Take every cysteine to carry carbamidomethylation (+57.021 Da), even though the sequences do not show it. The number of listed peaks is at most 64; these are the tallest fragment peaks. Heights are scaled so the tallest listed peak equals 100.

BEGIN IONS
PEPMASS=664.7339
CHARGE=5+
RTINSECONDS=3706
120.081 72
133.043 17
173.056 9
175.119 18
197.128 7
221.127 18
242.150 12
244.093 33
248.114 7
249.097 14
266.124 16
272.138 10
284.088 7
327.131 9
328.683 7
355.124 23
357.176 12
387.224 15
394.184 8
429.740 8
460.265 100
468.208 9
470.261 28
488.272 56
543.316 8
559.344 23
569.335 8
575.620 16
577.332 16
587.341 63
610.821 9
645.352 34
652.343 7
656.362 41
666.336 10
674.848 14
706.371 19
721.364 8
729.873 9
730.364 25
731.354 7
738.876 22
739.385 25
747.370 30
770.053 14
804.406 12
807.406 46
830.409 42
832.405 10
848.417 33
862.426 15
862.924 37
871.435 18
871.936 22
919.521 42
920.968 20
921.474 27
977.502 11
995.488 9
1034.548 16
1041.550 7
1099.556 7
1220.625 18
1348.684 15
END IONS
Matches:
#1 K[+28.0313]TETVCTFQDGALVQHQQWDGK[+28.0313]ESTITR [fairly confident]
Modified residues: dimethylation on K1 and dimethylation on K22
Formula: C143H227N41O48S
Monoisotopic mass: 3318.6303 Da
Error: +0.9 ppm
Cleavages seen: 19 of 27
From protein: Fatty acid-binding protein 5 (Fabp5, Q05816)
Order taken from the database: K1-E3, Q9-D10, G11-A12, G21-K22, S24-T27
Assigned peaks: 175.12: y1, 577.33: y5, 706.37: y6, 919.52: y8, 460.27: y8 2+, 1034.55: y9, 1220.63: y10, 610.82: y10 2+, 1348.68: y11, 674.85: y11 2+, 738.88: y12 2+, 807.41: y13 2+, 871.44: y14 2+, 920.97: y15 2+, 977.50: y16 2+, 1041.55: y18 2+, 387.22: b3, 488.27: b4, 587.34: b5, 747.37: b6, 848.42: b7, 995.49: b8, 666.34: y11-NH3 2+, 729.87: y12-H2O 2+, 730.36: y12-NH3 2+, 862.43: y14-H2O 2+, 862.92: y14-NH3 2+, 470.26: b4-H2O, 569.34: b5-H2O, 830.41: b7-H2O, 731.35: b13-H2O 2+, 559.34: a5, 173.06: internal DG, 242.15: internal GAL, 244.09: internal QD, 266.12: internal QH, 357.18: internal DGAL, 394.18: internal QHQ, 120.08: imm F, 133.04: imm C(cam), 871.94: y14 2+ M+1, 921.47: y15 2+ M+1

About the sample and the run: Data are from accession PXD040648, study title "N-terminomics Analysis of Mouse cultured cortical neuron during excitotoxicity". The sample was prepared from Mus musculus. Recorded for this sample: strain: C57BL/6; material: primary cortical neurons (embryonic, 7 days in vitro); medium: neurobasal medium with B27; extract: N-terminal peptide enrichment (TAILS); fraction: fraction 1. Protein cleavage by trypsin. MS2 spectra: HCD, acquired on LTQ Orbitrap.